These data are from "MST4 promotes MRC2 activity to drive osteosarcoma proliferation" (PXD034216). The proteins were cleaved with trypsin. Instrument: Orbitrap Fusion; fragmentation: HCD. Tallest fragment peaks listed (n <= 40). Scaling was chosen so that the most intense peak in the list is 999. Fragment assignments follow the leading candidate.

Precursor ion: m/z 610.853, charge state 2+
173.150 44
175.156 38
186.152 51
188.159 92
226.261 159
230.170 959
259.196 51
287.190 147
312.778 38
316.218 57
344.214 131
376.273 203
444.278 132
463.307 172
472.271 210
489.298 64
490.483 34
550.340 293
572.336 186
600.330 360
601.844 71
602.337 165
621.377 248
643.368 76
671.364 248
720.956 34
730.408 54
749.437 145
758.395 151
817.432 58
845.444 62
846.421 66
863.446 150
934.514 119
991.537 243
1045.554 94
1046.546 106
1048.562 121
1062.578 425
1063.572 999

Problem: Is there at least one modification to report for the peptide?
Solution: Yes, modified as follows: a TMT 6/10/11-plex tag on the N-terminus and a TMT 6/10/11-plex tag on K8.

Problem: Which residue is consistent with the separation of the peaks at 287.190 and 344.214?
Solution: Between the peaks lies a gap of 57.024, matching glycine (G), for which the residue mass is 57.021.

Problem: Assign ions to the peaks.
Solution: y(1) +K(tmt) = 376.273, y(2) +S = 463.307, y(3) +S = 550.340, y(4) +A = 621.377, y(5) +Q = 749.437, y(7) +GQ = 934.514, b(1) +(tmt)-G = 287.190, b(2) +G = 344.214, b(3) +Q = 472.271, b(4) +Q = 600.330, b(5) +A = 671.364, b(6) +S = 758.395, a(1) = 259.196, a(2) = 316.218, a(3) = 444.278, a(4) = 572.336, a(5) = 643.368, a(6) = 730.408, precursor-H2O^2 = 601.844, precursor-NH3^2 = 602.337, cleaved tag = 230.170

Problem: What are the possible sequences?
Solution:
1. (tmt)-GGQQASSK(tmt), confident

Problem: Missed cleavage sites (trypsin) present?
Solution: No missed cleavages.

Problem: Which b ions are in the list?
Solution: b1, b2, b3, b4, b5 and b6.

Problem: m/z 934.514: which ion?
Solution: m/z 934.514 is due to y(7), that is, the last 7 residues (GQQASSK), charge 1+.

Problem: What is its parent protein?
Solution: Transcriptional repressor p66-alpha (GATAD2A, Q86YP4), residues 226 to 233.